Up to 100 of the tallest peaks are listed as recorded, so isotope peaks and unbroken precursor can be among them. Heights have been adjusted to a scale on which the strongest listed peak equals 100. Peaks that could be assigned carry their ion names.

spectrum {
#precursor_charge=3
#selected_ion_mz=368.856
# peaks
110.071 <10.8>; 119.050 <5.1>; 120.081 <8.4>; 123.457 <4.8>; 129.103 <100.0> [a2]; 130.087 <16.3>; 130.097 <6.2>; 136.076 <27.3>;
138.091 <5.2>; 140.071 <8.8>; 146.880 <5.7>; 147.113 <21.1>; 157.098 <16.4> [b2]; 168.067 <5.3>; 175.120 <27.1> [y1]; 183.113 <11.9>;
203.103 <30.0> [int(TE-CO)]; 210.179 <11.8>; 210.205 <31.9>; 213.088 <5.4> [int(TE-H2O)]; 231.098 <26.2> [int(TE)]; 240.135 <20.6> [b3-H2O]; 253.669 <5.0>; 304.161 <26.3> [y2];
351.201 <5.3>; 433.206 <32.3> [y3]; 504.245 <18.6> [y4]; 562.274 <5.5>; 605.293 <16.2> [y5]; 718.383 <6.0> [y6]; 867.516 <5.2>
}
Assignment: GVTELTAEER
Est. probability: 99%
Formula: C45H77N13O19
Theoretical neutral mass: 1103.5459 Da
Protein match: DNA-directed RNA polymerase subunit beta (rpoB, P37870)
Observed mass: 1103.546 Da
Order not shown by the fragments: G1-V2, T3-E4

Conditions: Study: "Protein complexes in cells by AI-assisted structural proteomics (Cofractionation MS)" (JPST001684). Organism: Bacillus subtilis subsp. subtilis str. 168. Recorded for this sample: strain: 168. Protein digestion was performed with trypsin. What were the spectra measured on? Q Exactive.